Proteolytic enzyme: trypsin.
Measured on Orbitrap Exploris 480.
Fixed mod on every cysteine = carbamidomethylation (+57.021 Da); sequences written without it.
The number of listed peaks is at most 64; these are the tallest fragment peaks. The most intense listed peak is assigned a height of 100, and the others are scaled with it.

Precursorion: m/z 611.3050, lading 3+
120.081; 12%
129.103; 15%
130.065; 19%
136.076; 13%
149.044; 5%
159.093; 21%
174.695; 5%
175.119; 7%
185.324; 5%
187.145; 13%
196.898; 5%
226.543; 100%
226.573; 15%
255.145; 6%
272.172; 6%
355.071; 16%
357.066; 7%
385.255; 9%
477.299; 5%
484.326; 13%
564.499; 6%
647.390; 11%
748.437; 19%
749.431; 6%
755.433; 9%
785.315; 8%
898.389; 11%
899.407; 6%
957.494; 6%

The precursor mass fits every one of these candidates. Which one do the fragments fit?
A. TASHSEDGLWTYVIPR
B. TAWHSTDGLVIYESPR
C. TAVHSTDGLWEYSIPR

Best fit: A
Series b and y, matched ions: 8 for A, 2 for B and 3 for C.

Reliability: 99%
Explained peaks: 175.119 (y1 +R); 272.172 (y2 +P); 385.255 (y3 +I); 484.326 (y4 +V); 647.390 (y5 +Y); 748.437 (y6 +T); 785.315 (b8); 898.389 (b9 +L); 255.145 (y2-NH3); 136.076 (imm(Y)); 159.093 (imm(W))